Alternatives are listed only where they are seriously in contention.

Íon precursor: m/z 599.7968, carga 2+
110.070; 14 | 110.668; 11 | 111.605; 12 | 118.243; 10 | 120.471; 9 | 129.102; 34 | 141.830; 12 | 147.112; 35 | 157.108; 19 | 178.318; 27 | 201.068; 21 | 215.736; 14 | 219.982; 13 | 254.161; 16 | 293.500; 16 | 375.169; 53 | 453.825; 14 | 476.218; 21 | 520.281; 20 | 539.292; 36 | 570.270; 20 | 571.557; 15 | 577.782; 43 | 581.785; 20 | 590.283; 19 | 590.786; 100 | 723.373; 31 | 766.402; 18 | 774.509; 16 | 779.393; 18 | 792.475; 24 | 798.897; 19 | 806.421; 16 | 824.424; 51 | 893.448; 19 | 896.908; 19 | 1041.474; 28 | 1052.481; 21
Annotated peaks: 147.112 is y1, 375.169 is y2, 476.218 is y3, 254.161 is b2, 539.292 is b5, 723.373 is b7, 824.424 is b8, 1052.481 is b9, 129.102 is y1-H2O, 806.421 is b8-H2O, 590.786 is precursor-H2O^2
Proposed sequence: RPTPSPSTC[Nethylmaleimide]K
Confidence: very strong, 99%
Formula: C50H83N15O17S
Monoisotopic mass: 1197.5812 Da
Precursor error: -1.8 ppm
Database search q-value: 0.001
Observed mass: 1197.579 Da
Peptide ends: one end was not made by the enzyme

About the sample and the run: The study's record names Yarrowia lipolytica and Rhodotorula toruloides. Recorded for this sample: strain: IFO0880; material: cells; method: label-free data-dependent acquisition, Orbitrap Fusion Lumos. Proteins were proteolysed with trypsin. Fragmented by HCD.